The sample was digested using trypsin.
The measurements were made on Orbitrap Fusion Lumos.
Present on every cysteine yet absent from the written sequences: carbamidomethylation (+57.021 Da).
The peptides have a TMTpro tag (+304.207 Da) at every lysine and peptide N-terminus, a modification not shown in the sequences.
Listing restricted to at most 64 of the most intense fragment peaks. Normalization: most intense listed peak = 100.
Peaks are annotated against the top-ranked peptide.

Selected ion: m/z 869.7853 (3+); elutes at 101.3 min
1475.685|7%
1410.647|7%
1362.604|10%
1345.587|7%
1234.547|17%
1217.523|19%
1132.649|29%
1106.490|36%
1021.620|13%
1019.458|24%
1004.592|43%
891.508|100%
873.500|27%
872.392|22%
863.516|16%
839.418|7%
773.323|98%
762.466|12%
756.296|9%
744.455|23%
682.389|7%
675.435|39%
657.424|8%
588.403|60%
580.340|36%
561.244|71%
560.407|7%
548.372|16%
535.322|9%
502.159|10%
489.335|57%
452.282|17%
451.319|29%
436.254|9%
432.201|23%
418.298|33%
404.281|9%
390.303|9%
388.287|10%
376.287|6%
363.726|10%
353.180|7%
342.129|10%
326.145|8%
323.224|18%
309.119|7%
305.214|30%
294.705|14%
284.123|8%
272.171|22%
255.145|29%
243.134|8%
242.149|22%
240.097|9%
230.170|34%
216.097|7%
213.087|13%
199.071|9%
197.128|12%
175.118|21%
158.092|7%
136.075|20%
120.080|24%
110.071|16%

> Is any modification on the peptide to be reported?
No reportable modification.

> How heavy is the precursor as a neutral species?
M = (m/z − 1.00728) × 3 = 2606.334 Da.

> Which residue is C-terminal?
R (arginine).

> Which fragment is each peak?
175.12 is y1 +R | 272.17 is y2 +P | 432.20 is y3 +C | 561.24 is y4 +E | 773.32 is y6 +PD | 872.39 is y7 +V | 1019.46 is y8 +F | 1106.49 is y9 +S | 1234.55 is y10 +Q | 1362.60 is y11 +Q | 1475.69 is y12 +I | 418.30 is b1 +L | 489.34 is b2 +A | 588.40 is b3 +V | 675.44 is b4 +S | 762.47 is b5 +S | 891.51 is b6 +E | 1004.59 is b7 +L | 1132.65 is b8 +Q | 158.09 is y1-NH3 | 255.15 is y2-NH3 | 756.30 is y6-NH3 | 1217.52 is y10-NH3 | 1345.59 is y11-NH3 | 657.42 is b4-H2O | 744.46 is b5-H2O | 873.50 is b6-H2O | 390.30 is a1 | 560.41 is a3 | 863.52 is a6 | 197.13 is VP internal | 213.09 is PD internal | 216.10 is QS internal | 242.15 is LQ internal | 243.13 is EL internal | 342.13 is PDE internal | 502.16 is PDEC internal | 120.08 is Imm-F | 305.21 is intact tag

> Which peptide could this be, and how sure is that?
LAVSSELQIQQSFVPDECPR [0.99]

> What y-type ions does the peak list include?
y1, y2, y3, y4, y6, y7, y8, y9, y10, y11 and y12.

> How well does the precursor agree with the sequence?
A theoretical m/z of 869.7851 puts the error at +0.2 ppm.

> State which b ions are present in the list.
b1, b2, b3, b4, b5, b6, b7 and b8.

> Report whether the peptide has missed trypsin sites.
Zero missed sites.